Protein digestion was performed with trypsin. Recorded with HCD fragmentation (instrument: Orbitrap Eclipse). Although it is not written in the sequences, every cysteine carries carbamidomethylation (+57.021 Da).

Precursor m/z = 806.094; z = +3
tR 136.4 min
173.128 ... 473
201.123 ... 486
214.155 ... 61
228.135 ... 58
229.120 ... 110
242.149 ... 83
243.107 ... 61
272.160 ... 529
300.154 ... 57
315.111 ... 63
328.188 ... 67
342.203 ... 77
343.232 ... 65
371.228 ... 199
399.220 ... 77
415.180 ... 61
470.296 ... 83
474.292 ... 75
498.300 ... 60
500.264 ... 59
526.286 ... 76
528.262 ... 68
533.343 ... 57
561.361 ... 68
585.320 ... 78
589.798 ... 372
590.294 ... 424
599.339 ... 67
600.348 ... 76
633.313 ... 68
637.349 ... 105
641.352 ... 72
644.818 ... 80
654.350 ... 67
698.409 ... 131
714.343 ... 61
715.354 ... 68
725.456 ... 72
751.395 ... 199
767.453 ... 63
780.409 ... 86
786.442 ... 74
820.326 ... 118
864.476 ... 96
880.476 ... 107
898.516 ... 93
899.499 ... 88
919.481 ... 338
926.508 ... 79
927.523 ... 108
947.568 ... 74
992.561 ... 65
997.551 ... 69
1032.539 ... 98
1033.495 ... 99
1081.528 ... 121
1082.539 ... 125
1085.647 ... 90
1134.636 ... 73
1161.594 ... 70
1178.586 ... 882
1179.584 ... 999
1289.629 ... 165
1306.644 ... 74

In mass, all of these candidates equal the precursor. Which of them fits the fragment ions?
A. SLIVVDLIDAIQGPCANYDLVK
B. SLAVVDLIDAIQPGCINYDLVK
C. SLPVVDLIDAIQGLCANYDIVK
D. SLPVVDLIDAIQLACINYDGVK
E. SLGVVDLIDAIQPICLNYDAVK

SLAVVDLIDAIQPGCINYDLVK, choice B.

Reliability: 99%
Ions assigned: y4 (474.292), y5 (637.349), y6 (751.395), y7 (864.476), y9 (1081.528), y10 (1178.586), y10²⁺ (589.798), y11 (1306.644), b2 (201.123), b3 (272.160), b4 (371.228), b5 (470.296), b6 (585.320), b7 (698.409), b9 (926.508), b10 (997.551), y11-NH3 (1289.629), y11-H2O²⁺ (644.818), a2 (173.128), a4 (343.232), a9 (898.516), internal IQ-CO (214.155), internal IN (228.135), internal DL (229.120), internal IQ (242.149), internal IDA (300.154), internal PGC (315.111), internal VDL (328.188), internal DLI (342.203), y9 isotope (1082.539), y10 isotope (1179.584)